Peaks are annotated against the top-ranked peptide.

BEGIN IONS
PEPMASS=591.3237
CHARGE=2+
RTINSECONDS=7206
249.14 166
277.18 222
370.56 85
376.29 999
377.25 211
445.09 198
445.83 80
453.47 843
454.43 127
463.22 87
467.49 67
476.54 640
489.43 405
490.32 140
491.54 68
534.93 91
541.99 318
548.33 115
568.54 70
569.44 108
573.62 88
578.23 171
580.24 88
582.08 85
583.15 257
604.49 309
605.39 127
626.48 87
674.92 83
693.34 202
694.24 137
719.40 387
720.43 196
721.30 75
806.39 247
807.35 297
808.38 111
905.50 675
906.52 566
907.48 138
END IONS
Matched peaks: {"y1": 376.29, "y2": 489.43, "y3": 604.49, "y4": 719.40, "y5": 905.50, "y5++": 453.47, "y6++": 534.93, "b2": 277.18, "b3": 463.22, "b4": 578.23, "b5": 693.34, "b6": 806.39, "a2": 249.14, "y1 isotope": 377.25, "y2 isotope": 490.32, "y3 isotope": 605.39, "y4 isotope": 720.43}
Likeliest peptide: LYWDDLK[TMT6plex], very strong
Modified residues: a TMT 6/10/11-plex tag on K7
Calculated mass: 1180.6331 Da
Mass error: -0.2 ppm
Matched intensity: 58%
Bonds covered: 6 of 6
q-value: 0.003
Observed mass: 1180.633 Da
Stretches of unproven order: none

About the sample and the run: Sampled organism(s): Homo sapiens. Digestion protease: trypsin. The fragmentation method was CID, and the measurements were made on Orbitrap Fusion. Expect fragment mass errors of up to 0.5 m/z.